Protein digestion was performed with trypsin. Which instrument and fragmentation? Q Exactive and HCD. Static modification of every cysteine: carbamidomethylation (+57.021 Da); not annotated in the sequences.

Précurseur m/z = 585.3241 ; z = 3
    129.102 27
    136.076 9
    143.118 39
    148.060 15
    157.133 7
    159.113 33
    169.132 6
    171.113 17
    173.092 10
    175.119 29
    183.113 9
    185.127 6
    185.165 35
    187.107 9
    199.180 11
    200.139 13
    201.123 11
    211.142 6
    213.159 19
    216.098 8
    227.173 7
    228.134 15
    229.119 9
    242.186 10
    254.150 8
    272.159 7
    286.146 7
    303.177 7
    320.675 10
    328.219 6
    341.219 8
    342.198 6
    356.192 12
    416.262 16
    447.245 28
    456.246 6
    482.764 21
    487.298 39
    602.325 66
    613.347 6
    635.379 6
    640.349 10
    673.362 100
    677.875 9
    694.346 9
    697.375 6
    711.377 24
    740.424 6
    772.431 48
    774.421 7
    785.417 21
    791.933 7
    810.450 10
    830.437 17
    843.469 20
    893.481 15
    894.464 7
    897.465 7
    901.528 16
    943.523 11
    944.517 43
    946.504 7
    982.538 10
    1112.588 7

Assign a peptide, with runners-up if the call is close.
{"VIGQNQAVTAVADAIQR": "very high, 99%"}

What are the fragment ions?
- 143.118: int. IG-CO
- 157.133: int. AI-CO
- 171.113: int. IG
- 173.092: int. TA
- 175.119: y(1)
- 183.113: int. VT-H2O
- 185.127: int. AI
- 185.165: a(2)
- 201.123: int. VT
- 213.159: b(2)
- 242.186: a(3)
- 254.150: int. AVT-H2O
- 272.159: int. AVT
- 303.177: y(2)
- 416.262: y(3)
- 487.298: y(4)
- 602.325: y(5)
- 673.362: y(6)
- 694.346: b(7)-NH3
- 711.377: b(7)
- 772.431: y(7)
- 810.450: b(8)
- 843.469: y(8)
- 893.481: b(9)-H2O
- 894.464: b(9)-NH3
- 944.517: y(9)
- 982.538: b(10)

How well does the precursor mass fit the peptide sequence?
The calculated m/z equals 585.3234; accordingly, the error equals +1.3 ppm.

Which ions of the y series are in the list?
y1, y2, y3, y4, y5, y6, y7, y8 and y9.

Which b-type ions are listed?
b2, b7, b8 and b10.

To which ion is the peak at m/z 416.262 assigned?
Ion y(3) is the peak at m/z 416.262: the last 3 residues (IQR), charge 1+.